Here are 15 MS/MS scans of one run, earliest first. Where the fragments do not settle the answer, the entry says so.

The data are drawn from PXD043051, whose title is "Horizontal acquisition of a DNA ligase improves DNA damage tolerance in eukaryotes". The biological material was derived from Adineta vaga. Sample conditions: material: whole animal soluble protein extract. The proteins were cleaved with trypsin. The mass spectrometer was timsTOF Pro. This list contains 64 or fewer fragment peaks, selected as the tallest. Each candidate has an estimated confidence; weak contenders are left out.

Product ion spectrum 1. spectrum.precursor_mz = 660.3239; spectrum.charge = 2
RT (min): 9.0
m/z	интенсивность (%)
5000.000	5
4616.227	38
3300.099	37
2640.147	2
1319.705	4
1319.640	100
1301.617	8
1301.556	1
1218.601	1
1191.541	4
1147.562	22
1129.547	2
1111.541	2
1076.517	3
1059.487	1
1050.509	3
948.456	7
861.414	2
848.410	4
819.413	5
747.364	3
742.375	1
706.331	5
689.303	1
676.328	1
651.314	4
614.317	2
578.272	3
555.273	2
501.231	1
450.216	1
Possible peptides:
1. KDQEIQQMSGR (prob. 0.90)
Calculated mass: 1318.6299 Da
Share of listed intensity explained: 50%
Cleavages seen: 7 of 10
Precursor neutral mass: 1318.633 Da
Ion assignments: {"y4": 450.22, "b4": 501.23, "y5": 578.27, "b5": 614.32, "parent-H2O++": 651.31, "y6-NH3": 689.30, "y6": 706.33, "b6": 742.38, "y7": 819.41, "y8": 948.46, "y9-NH3": 1059.49, "y9": 1076.52, "y10": 1191.54, "parent": 1319.64}

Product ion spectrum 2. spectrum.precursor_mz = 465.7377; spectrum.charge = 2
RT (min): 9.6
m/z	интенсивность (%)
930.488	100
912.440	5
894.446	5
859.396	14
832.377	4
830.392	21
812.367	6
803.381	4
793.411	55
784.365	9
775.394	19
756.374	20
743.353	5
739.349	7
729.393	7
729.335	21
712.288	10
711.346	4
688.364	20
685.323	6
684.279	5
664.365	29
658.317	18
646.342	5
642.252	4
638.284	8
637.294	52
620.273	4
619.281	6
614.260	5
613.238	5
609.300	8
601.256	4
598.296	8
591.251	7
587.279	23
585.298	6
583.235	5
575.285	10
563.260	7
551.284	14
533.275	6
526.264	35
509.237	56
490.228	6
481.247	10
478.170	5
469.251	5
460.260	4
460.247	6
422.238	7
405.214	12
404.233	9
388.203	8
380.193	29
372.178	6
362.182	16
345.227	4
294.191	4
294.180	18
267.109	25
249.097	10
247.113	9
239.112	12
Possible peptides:
1. HEIEQFK (prob. 0.99)
Calculated mass: 929.4607 Da
Share of listed intensity explained: 46%
Cleavages seen: 6 of 6
Precursor neutral mass: 929.461 Da
Ion assignments: {"a2": 239.11, "b2-H2O": 249.10, "b2": 267.11, "y2": 294.18, "b3-H2O": 362.18, "int EIE": 372.18, "b3": 380.19, "y6-H2O++": 388.20, "y3-NH3": 405.21, "y3": 422.24, "b4": 509.24, "y4-H2O": 533.28, "y4": 551.28, "a5": 609.30, "b5-H2O": 619.28, "b5-NH3": 620.27, "b5": 637.29, "y5": 664.37, "y6-H2O": 775.39, "b6": 784.37, "y6": 793.41}

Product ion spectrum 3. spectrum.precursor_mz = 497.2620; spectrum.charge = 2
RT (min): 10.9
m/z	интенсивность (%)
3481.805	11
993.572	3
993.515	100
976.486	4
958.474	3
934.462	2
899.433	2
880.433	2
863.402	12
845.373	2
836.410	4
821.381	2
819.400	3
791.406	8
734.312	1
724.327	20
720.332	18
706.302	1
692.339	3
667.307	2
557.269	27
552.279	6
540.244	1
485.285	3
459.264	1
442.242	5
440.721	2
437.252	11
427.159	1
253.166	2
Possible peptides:
1. LRGDDYVR (prob. 0.99)
Calculated mass: 992.5039 Da
Share of listed intensity explained: 85%
Cleavages seen: 7 of 7
Precursor neutral mass: 992.509 Da
Ion assignments: {"b2-NH3": 253.17, "y3": 437.25, "y7++": 440.72, "b4": 442.24, "b5-NH3": 540.24, "y4": 552.28, "b5": 557.27, "y5": 667.31, "a6": 692.34, "b6": 720.33, "y6": 724.33, "a7": 791.41, "b7": 819.40, "y7-NH3": 863.40, "y7": 880.43, "parent": 993.52}

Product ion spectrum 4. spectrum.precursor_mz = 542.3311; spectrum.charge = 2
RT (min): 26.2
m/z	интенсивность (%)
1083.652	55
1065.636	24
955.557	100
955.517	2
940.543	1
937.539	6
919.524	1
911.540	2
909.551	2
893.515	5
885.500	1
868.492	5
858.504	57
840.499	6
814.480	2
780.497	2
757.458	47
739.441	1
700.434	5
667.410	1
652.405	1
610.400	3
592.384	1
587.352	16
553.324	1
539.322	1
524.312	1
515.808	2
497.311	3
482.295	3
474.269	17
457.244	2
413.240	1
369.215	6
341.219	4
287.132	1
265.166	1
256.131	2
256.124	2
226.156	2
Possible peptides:
1. KPTGLIGLER (prob. 0.99)
Calculated mass: 1082.6448 Da
Share of listed intensity explained: 87%
Cleavages seen: 9 of 9
Precursor neutral mass: 1082.648 Da
Ion assignments: {"b2": 226.16, "int PTG": 256.13, "y2-NH3": 287.13, "int GLIG": 341.22, "int PTGL": 369.22, "int IGLE": 413.24, "y4-NH3": 457.24, "y4": 474.27, "int PTGLI": 482.30, "b5": 497.31, "int PTGLIG": 539.32, "y5": 587.35, "b6-H2O": 592.38, "b6": 610.40, "b7": 667.41, "y6": 700.43, "y7-H2O": 739.44, "y7": 757.46, "b8": 780.50, "y8-H2O": 840.50, "y8": 858.50, "b9": 909.55, "y9-H2O": 937.54, "y9": 955.56, "parent": 1083.65}

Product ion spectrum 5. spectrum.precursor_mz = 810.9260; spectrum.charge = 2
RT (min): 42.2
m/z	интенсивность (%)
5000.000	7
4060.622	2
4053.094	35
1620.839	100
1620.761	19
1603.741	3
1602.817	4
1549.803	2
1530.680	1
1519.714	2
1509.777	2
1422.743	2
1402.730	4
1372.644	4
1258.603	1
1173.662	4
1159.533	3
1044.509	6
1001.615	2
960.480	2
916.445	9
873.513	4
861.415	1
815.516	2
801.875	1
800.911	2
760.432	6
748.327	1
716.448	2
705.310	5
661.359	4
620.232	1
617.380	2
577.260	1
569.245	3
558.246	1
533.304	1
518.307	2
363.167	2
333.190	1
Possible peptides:
1. AFNDGDKLVQTVASR (prob. 0.90)
Calculated mass: 1619.8267 Da
Share of listed intensity explained: 52%
Cleavages seen: 9 of 14
Precursor neutral mass: 1619.837 Da
Ion assignments: {"y3": 333.19, "y5": 533.30, "b6": 620.23, "y6": 661.36, "b7": 748.33, "y7": 760.43, "b8": 861.42, "y8": 873.51, "b9": 960.48, "y9": 1001.62, "y11": 1173.66, "y13": 1402.73, "y14": 1549.80, "parent": 1620.84}

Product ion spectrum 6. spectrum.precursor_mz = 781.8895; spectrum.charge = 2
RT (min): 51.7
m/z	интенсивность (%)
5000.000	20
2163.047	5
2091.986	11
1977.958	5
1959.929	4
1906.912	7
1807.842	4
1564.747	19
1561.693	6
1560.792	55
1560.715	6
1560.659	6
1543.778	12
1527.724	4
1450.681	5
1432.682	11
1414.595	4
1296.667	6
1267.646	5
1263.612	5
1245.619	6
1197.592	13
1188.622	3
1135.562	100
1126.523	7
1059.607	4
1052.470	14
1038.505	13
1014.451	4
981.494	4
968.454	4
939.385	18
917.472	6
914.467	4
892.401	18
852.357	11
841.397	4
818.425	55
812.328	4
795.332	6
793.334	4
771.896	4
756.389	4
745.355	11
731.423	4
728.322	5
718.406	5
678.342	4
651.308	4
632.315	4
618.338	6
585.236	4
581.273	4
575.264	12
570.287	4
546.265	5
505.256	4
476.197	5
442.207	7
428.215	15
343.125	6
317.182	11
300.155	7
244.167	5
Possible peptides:
1. IADQPGYPAC[+57.0215]FVPK (prob. 0.90)
Calculated mass: 1561.7599 Da
Share of listed intensity explained: 39%
Cleavages seen: 6 of 13
Precursor neutral mass: 1561.764 Da
Ion assignments: {"y2": 244.17, "b3": 300.16, "b4": 428.22, "int PAC[+57.0215]F": 476.20, "int PAC[+57.0215]FV": 575.26, "y11++": 632.32, "b7-NH3": 728.32, "b7": 745.36, "y7": 818.43, "y8": 981.49, "y9": 1038.51, "y10": 1135.56, "y11": 1263.61, "y13-NH3": 1432.68}

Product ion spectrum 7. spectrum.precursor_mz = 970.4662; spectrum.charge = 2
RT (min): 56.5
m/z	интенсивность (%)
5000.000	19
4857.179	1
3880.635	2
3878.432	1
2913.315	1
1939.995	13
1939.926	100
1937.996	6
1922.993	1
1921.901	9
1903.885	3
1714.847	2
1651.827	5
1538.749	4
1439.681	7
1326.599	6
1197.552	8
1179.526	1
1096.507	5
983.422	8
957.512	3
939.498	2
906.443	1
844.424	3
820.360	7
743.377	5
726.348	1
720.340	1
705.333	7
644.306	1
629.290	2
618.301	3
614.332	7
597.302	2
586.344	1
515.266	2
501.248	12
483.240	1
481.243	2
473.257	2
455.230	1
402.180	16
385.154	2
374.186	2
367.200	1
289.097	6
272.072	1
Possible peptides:
1. C[+57.0215]QLVLETLYDSHNGYK (prob. 0.99)
Calculated mass: 1938.9146 Da
Share of listed intensity explained: 77%
Cleavages seen: 12 of 15
Precursor neutral mass: 1938.918 Da
Ion assignments: {"b2-NH3": 272.07, "b2": 289.10, "y3": 367.20, "a3": 374.19, "b3-NH3": 385.15, "b3": 402.18, "a4": 473.26, "y4": 481.24, "b4-H2O": 483.24, "b4": 501.25, "b5-NH3": 597.30, "b5": 614.33, "y5": 618.30, "y6": 705.33, "y12++": 720.34, "b6-NH3": 726.35, "b6": 743.38, "y7": 820.36, "b7": 844.42, "b8-H2O": 939.50, "b8": 957.51, "y8": 983.42, "y9": 1096.51, "y10": 1197.55, "y11": 1326.60, "y12": 1439.68, "y13": 1538.75, "y14": 1651.83, "parent": 1939.93}

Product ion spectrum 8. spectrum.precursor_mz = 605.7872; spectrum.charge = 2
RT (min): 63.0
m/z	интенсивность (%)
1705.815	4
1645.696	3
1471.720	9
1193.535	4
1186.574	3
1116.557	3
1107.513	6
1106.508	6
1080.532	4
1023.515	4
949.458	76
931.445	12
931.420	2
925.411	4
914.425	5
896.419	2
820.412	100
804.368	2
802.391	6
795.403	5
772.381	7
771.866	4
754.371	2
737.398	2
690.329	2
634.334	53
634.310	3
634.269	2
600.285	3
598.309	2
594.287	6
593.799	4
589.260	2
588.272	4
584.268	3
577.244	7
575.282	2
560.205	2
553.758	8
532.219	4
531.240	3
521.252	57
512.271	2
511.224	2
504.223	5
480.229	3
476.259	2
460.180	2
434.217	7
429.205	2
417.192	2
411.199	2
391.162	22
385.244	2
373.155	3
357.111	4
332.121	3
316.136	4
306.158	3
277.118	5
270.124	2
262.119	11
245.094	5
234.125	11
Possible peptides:
1. NFEWLSQMR (prob. 0.99)
Calculated mass: 1209.5601 Da
Share of listed intensity explained: 71%
Cleavages seen: 6 of 8
Precursor neutral mass: 1209.560 Da
Ion assignments: {"a2": 234.13, "b2-NH3": 245.09, "b2": 262.12, "int FE": 277.12, "y2": 306.16, "b3-H2O": 373.16, "b3": 391.16, "y3-NH3": 417.19, "y3": 434.22, "y4-NH3": 504.22, "y4": 521.25, "b4-NH3": 560.21, "b4": 577.24, "y5": 634.33, "b5": 690.33, "y6-H2O": 802.39, "y6": 820.41, "y7-H2O": 931.45, "y7": 949.46}

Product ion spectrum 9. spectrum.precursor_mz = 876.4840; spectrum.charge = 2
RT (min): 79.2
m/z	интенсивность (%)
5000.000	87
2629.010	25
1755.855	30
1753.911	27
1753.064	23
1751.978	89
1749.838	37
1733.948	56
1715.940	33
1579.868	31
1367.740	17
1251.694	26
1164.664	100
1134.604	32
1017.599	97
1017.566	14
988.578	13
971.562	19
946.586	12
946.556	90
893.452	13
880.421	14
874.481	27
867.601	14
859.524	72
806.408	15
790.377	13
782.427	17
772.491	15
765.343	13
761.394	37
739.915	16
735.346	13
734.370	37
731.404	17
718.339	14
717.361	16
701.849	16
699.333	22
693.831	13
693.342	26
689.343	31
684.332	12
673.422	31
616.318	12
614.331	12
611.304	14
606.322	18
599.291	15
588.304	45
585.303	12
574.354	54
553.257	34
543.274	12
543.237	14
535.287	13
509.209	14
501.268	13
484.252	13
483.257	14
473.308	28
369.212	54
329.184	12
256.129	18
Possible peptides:
1. ATTLNSFASSVITNVVK (prob. 0.99)
Calculated mass: 1750.9465 Da
Share of listed intensity explained: 39%
Cleavages seen: 9 of 16
Precursor neutral mass: 1750.953 Da
Ion assignments: {"b3-H2O": 256.13, "int TLN": 329.18, "b4-H2O": 369.21, "b5-H2O": 483.26, "b5": 501.27, "b6": 588.30, "y6": 673.42, "b7-H2O": 717.36, "b7-NH3": 718.34, "y14-NH3++": 731.40, "y14++": 739.92, "y7": 772.49, "b8": 806.41, "y8": 859.52, "y9": 946.56, "y10": 1017.60, "y11": 1164.66, "y12": 1251.69, "y15": 1579.87}

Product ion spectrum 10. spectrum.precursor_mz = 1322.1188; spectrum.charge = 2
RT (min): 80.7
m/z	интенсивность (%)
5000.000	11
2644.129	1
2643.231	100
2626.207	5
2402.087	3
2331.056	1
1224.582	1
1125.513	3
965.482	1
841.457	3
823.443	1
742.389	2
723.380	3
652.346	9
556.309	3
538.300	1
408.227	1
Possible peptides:
1. LQAGSVWVNDYDAVC[+57.0215]NQAPFGGFK (prob. 0.90)
Calculated mass: 2642.2224 Da
Share of listed intensity explained: 88%
Cleavages seen: 11 of 23
Precursor neutral mass: 2642.223 Da
Ion assignments: {"y4": 408.23, "b6-H2O": 538.30, "b6": 556.31, "y6": 652.35, "y7": 723.38, "b7": 742.39, "b8-H2O": 823.44, "b8": 841.46, "y9": 965.48, "y10": 1125.51, "y11": 1224.58, "y21": 2331.06, "y22": 2402.09, "parent": 2643.23}

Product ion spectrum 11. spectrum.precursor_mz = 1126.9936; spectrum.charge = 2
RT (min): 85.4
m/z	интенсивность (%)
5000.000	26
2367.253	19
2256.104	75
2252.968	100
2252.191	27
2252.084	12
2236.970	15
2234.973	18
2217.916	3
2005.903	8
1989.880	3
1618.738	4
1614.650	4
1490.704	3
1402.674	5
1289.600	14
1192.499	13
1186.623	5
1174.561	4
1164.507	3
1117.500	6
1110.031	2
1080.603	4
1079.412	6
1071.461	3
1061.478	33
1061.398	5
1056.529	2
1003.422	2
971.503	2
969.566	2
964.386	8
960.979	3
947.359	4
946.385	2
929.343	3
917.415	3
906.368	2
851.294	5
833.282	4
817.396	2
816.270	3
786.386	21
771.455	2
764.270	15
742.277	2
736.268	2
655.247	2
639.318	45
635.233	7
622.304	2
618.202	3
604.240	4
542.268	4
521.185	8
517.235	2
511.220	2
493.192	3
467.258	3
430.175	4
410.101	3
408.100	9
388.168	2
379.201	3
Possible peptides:
1. SC[+57.0215]C[+57.0215]INESLDIGTM[+15.9949]FPYMAK (prob. 0.80)
2. SC[+57.0215]C[+57.0215]INESLDIGTMFPYM[+15.9949]AK (prob. 0.20)
Precursor neutral mass: 2251.973 Da
Ion assignments, taking the likeliest candidate: {"b3": 408.10, "a4": 493.19, "b4": 521.19, "b5-NH3": 618.20, "b5": 635.23, "b6": 764.27, "b7": 851.29, "b8-NH3": 947.36, "b8": 964.39, "b9-H2O": 1061.40, "y9": 1061.48, "b9": 1079.41, "a10": 1164.51, "y10": 1174.56, "b10": 1192.50, "y11": 1289.60, "y12": 1402.67, "y14": 1618.74, "y17": 2005.90, "parent": 2252.97}

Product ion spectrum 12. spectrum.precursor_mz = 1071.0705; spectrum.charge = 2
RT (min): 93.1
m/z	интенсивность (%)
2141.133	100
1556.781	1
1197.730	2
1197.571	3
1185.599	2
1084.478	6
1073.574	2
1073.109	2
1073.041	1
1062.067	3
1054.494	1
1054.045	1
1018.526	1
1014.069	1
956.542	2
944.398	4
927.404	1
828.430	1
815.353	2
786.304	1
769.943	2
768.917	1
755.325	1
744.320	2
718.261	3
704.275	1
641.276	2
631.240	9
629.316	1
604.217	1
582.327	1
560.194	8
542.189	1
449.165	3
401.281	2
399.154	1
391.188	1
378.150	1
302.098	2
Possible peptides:
1. DGETAEDLLKLSPEELLLR (prob. 0.90)
Calculated mass: 2140.1263 Da
Share of listed intensity explained: 65%
Cleavages seen: 5 of 18
Precursor neutral mass: 2140.126 Da
Ion assignments: {"b3": 302.10, "y3": 401.28, "b7": 718.26, "y8": 956.54, "b10-H2O": 1054.49, "parent-H2O++": 1062.07, "b11": 1185.60, "y10": 1197.73, "parent": 2141.13}

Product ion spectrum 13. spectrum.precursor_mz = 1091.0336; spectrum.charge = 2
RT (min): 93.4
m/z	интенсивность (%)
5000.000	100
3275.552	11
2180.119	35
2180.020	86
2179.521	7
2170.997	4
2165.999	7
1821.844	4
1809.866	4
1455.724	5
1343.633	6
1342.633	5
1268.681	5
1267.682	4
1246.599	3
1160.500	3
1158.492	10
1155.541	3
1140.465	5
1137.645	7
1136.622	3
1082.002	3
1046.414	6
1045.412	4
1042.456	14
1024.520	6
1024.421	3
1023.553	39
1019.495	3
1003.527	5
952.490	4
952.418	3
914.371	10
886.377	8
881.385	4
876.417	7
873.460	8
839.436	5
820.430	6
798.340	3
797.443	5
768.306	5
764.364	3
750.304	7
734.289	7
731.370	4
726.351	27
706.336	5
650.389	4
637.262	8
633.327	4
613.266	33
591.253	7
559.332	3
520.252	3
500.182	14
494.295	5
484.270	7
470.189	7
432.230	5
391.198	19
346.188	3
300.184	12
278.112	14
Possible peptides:
1. YQVMDGGYMLPEFGVAYIK (prob. 0.90)
Calculated mass: 2180.0322 Da
Share of listed intensity explained: 20%
Cleavages seen: 8 of 18
Precursor neutral mass: 2180.053 Da
Ion assignments: {"b3": 391.20, "y4": 494.30, "b5": 637.26, "y6": 650.39, "b7-NH3": 734.29, "y7": 797.44, "a8": 886.38, "b8": 914.37, "y9": 1023.55, "b9": 1045.41, "parent-H2O++": 1082.00, "y10": 1136.62, "b10-H2O": 1140.47, "b10": 1158.49, "y11": 1267.68, "y11 13C": 1268.68}

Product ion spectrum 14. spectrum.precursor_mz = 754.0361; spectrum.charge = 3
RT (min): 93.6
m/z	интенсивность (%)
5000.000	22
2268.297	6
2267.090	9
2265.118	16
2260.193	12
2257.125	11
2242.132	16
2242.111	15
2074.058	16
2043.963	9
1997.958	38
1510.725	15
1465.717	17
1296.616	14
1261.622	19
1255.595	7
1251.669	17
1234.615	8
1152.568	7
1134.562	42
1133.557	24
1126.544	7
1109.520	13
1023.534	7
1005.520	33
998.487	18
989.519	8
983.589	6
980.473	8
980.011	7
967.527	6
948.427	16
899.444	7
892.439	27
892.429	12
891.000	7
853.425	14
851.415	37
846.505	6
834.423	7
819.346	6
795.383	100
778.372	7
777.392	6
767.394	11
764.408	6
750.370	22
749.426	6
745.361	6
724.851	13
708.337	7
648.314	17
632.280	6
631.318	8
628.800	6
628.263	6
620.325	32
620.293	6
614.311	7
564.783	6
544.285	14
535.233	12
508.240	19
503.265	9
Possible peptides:
1. SYHFLFPIEQFIEESMDK (prob. 0.90)
Calculated mass: 2259.0558 Da
Share of listed intensity explained: 31%
Cleavages seen: 6 of 17
Precursor neutral mass: 2259.086 Da
Ion assignments: {"b8++": 503.27, "b4": 535.23, "a5": 620.33, "b5": 648.31, "a6": 767.39, "b6": 795.38, "b7": 892.44, "b8": 1005.52, "b9": 1134.56}

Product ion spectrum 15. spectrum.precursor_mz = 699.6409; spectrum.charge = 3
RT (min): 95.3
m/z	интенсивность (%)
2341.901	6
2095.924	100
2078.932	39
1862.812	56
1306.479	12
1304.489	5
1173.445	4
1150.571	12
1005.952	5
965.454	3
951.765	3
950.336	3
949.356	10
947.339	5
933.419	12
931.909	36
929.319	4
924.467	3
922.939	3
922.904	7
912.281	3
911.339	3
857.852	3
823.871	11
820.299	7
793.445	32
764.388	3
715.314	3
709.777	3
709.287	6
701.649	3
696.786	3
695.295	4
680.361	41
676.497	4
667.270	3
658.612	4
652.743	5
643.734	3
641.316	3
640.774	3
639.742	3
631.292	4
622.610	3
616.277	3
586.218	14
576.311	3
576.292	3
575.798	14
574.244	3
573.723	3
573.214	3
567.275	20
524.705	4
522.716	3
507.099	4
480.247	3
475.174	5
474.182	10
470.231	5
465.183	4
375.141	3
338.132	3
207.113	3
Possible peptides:
1. SFSM[+15.9949]FSDEEEVLLSM[+15.9949]GTR (prob. 0.40)
2. HDDM[+15.9949]DHNTRNAWEQRR (prob. 0.05)
Precursor neutral mass: 2095.901 Da
Ion assignments, taking the likeliest candidate: {"a2": 207.11, "y10-NH3++": 567.28, "y10++": 575.80, "y16-H2O++": 922.90, "b8-H2O": 929.32, "y16++": 931.91, "b8": 947.34, "y10": 1150.57, "b11": 1304.49, "y16": 1862.81}